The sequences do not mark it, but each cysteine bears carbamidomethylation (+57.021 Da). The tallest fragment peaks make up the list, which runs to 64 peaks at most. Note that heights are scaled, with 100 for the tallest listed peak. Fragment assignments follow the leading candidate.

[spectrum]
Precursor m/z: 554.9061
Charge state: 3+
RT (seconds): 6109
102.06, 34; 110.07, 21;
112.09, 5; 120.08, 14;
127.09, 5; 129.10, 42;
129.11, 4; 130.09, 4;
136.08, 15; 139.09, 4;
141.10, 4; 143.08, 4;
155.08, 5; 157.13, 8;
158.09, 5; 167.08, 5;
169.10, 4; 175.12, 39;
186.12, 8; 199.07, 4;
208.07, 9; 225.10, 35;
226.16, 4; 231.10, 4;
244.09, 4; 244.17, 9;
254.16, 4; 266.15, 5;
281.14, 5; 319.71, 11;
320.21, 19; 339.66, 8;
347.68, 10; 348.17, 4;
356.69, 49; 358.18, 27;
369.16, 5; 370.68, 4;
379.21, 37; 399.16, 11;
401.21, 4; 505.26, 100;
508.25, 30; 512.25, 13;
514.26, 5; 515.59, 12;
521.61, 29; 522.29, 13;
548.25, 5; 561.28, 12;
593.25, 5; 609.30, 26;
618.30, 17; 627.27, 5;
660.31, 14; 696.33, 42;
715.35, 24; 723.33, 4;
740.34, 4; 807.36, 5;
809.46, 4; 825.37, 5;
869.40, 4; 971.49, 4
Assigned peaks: 175.12 (y(1) +R) | 379.21 (y(3) +GF) | 508.25 (y(4) +E) | 609.30 (y(5) +T) | 696.33 (y(6) +S) | 825.37 (y(7) +E) | 186.12 (b(2) +GK) | 158.09 (y(1)-17) | 339.66 (y(6)-18(2+)) | 807.36 (y(7)-18) | 169.10 (b(2)-17) | 627.27 (b(6)-98) | 370.68 (b(7)-98(2+)) | 869.40 (b(8)-98) | 102.06 (imm. E) | 112.09 (imm. R-17) | 120.08 (imm. F) | 129.11 (imm. R)
Match: GKNEES[+79.9663]LESTEGFR
Assignment confidence: very high
PTMs: phosphorylation on S6
Share of listed intensity explained: 32%
Bonds covered: 7 of 13
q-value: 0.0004
Organism: Homo sapiens

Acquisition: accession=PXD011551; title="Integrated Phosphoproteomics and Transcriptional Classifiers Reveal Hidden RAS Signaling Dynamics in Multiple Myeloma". The sample originates from Homo sapiens. Sample conditions: health: multiple myeloma; strain: MM.1S; extract: phosphopeptide enrichment (Fe3+-IMAC). For digestion, trypsin was used. Instrument: Q Exactive Plus; fragmentation: HCD.